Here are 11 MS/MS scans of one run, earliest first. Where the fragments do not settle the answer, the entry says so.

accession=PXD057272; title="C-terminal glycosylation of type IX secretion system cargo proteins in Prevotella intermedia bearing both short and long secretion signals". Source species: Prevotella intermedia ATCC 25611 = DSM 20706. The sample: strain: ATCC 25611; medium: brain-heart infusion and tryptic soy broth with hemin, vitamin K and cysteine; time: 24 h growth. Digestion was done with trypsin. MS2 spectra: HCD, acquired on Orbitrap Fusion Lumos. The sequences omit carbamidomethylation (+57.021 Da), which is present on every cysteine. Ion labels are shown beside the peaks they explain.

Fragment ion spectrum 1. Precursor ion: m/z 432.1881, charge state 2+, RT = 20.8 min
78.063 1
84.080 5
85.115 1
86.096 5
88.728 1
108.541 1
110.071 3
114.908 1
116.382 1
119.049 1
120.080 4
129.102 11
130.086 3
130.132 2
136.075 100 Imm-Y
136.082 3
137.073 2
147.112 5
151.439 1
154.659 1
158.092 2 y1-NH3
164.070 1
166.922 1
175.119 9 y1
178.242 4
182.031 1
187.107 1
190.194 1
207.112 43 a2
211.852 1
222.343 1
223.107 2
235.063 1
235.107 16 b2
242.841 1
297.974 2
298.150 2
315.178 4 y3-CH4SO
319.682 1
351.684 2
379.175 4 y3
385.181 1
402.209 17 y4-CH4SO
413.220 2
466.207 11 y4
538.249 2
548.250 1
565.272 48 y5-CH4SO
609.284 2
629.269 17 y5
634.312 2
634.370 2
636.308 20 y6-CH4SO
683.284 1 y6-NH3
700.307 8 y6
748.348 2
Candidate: YAYSGM[Oxidation]R (high)
Mass error: -3.1 ppm; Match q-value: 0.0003; Observed mass: 862.362 Da; Order taken from the database: G5-M6

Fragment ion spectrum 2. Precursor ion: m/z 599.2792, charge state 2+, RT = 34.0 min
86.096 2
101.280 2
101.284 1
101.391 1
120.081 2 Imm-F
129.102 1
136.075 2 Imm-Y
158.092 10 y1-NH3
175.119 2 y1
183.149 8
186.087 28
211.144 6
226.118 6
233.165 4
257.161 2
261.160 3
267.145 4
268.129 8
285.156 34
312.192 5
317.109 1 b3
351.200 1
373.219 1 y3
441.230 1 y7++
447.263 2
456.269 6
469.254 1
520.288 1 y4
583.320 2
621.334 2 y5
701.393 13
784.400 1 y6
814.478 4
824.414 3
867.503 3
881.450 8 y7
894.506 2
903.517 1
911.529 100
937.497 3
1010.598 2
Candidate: NDSPYTFPTR (fairly high)
Mass error: -2.0 ppm; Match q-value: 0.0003; Observed mass: 1196.544 Da; Order taken from the database: N1-S3, P8-T9
Probable co-eluting peptide: NAVPITPTLNR/2 at m/z 598.34, with b2 186.087, b3 285.156, y6 701.393, y7 814.478, y8 911.529, y9 1010.598

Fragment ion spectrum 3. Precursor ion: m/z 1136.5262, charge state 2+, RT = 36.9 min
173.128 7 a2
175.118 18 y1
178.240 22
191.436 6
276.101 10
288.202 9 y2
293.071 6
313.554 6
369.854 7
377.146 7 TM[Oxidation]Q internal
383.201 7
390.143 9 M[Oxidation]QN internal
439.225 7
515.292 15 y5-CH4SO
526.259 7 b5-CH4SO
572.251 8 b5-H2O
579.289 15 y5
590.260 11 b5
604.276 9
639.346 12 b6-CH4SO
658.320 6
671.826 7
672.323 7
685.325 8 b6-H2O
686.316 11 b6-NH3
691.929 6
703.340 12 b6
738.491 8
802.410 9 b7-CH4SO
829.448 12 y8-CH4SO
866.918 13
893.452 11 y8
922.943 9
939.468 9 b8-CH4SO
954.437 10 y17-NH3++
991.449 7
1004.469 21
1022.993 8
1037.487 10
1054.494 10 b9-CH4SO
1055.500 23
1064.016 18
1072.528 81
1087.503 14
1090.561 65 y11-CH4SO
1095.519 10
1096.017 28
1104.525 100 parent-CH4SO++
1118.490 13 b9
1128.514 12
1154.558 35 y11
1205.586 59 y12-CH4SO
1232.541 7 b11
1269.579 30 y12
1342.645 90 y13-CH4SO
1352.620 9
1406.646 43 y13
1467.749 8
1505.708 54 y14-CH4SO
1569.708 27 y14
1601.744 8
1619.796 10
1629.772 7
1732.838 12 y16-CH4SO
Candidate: VTM[Oxidation]QNLYHDGGFSNIGM[Oxidation]SLR (high)
Mass error: -1.5 ppm; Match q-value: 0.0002; Observed mass: 2271.038 Da; Order taken from the database: V1-N5, S13-I15, G16-S18

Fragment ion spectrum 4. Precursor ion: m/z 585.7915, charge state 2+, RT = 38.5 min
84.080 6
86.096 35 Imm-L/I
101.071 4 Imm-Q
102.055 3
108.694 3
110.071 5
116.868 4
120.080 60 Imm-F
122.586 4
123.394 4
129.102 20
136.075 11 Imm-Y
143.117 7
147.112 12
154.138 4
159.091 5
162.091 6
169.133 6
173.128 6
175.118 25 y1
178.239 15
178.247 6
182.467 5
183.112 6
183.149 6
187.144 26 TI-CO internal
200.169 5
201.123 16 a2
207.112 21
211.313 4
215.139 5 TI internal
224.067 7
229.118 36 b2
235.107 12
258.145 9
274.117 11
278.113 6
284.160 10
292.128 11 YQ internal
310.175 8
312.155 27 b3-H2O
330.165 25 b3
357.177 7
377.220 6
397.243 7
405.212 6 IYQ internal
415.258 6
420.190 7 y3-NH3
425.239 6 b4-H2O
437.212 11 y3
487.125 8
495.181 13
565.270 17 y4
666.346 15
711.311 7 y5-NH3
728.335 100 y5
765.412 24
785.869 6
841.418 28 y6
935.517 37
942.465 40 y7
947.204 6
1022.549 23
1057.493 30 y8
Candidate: IDTIYQFDR (high)
Mass error: -2.8 ppm; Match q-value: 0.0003; Observed mass: 1169.568 Da; Order taken from the database: F7-D8

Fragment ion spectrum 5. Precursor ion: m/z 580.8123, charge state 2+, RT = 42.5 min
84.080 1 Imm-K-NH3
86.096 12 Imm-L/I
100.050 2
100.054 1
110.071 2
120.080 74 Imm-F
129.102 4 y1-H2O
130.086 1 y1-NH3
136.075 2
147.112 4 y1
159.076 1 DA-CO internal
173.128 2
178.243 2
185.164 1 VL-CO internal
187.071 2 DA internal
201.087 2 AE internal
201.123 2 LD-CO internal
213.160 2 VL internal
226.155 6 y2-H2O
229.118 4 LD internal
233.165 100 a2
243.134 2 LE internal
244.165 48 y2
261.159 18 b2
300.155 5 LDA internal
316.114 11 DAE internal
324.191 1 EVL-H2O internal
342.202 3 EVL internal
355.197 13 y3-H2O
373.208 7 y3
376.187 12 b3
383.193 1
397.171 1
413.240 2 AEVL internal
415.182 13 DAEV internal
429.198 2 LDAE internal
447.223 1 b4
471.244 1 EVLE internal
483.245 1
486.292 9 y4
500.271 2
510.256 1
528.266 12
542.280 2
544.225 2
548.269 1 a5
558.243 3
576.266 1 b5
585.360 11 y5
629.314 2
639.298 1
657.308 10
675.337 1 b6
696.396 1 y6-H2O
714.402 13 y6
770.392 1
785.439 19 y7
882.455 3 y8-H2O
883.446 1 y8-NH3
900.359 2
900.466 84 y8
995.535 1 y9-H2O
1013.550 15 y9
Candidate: FLDAEVLEPK (high)
Mass error: -2.1 ppm; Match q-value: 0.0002; Observed mass: 1159.610 Da; Order taken from the database: none

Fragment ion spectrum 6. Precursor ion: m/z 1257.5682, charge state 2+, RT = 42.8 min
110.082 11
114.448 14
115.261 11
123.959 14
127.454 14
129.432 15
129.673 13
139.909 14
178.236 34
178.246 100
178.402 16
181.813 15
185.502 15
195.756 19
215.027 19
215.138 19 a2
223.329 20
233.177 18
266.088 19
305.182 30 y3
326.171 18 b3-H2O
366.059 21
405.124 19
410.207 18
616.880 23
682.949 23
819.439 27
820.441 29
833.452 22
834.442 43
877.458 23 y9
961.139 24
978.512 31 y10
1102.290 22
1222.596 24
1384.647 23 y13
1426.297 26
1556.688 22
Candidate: ELTYSYNMQYNETTGSDIVTGK (low)
Observed mass: 2513.122 Da

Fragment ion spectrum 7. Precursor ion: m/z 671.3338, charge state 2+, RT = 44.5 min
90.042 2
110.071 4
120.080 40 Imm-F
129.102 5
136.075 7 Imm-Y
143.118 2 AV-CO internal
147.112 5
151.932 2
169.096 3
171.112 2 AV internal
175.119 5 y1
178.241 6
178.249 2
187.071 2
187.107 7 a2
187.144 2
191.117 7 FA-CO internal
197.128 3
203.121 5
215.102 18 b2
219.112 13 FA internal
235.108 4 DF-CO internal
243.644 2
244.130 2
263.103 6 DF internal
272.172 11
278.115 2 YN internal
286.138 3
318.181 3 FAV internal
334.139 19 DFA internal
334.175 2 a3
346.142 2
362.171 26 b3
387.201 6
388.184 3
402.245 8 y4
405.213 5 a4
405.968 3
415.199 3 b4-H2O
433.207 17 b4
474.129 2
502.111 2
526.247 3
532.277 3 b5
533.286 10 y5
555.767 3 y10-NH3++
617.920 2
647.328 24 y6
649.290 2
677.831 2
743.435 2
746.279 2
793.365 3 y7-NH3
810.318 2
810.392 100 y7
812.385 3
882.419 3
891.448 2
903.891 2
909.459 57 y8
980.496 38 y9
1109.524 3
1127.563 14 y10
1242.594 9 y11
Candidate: VDFAVYNMGGIR (high)
Mass error: -1.2 ppm; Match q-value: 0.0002; Observed mass: 1340.653 Da; Order taken from the database: G9-I11

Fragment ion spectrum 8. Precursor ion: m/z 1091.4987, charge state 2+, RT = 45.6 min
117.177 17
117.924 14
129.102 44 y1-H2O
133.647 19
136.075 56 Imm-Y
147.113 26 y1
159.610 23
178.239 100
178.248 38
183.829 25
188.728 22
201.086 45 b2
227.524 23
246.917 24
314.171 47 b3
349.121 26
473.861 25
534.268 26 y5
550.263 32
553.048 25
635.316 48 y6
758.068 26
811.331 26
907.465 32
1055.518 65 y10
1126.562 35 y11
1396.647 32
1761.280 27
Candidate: AELM[Oxidation]GYNNFASYGLTNAMAK (fairly high)
Mass error: -1.9 ppm; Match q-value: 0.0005; Observed mass: 2180.983 Da; Order taken from the database: A1-E2, M4-F9, S11-L14, N16-A19

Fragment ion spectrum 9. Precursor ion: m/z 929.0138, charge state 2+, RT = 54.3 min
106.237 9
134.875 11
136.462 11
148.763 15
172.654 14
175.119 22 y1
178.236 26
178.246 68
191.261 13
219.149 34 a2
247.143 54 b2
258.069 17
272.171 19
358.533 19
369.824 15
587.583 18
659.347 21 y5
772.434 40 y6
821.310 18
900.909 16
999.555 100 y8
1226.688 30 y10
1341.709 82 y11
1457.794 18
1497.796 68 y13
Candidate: VFIGVDNINIINQLER (high)
Mass error: -1.4 ppm; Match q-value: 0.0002; Observed mass: 1856.013 Da; Order taken from the database: V1-F2, G4-V5, N7-I8, N9-I10, N12-E15

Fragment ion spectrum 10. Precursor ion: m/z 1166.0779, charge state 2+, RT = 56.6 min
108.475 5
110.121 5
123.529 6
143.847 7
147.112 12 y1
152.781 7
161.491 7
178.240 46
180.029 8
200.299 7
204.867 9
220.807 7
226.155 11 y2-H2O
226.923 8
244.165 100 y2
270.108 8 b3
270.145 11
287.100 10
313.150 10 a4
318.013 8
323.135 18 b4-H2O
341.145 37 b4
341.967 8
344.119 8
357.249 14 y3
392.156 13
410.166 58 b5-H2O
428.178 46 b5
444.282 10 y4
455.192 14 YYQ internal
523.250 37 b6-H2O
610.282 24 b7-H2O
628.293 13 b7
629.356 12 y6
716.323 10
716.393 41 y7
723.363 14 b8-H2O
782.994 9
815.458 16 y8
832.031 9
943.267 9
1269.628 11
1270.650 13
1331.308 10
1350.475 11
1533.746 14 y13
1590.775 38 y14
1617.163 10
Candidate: [Gln->pyro-Glu]-QASASLSLGTYYQYVSGQSIPK (high)
Mass error: -0.8 ppm; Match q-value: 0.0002; Observed mass: 2330.141 Da; Order taken from the database: Q1-S3, L6-S7, T10-Y14, G17-Q18

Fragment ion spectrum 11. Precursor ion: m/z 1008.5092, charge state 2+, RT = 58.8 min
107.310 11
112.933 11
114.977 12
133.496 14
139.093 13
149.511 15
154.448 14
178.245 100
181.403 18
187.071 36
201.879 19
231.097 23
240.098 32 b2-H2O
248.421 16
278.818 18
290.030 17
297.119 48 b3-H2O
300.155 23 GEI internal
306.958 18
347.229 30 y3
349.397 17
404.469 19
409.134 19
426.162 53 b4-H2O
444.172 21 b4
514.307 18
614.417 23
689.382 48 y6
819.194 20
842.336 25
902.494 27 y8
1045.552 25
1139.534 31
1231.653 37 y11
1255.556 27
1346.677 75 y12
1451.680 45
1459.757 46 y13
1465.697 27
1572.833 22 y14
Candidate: EQGEIIDSIENVLNDSIK (fairly high)
Mass error: -1.0 ppm; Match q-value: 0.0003; Observed mass: 2015.004 Da; Order taken from the database: E1-E4, S8-E10, N11-V12, L13-D15, S16-K18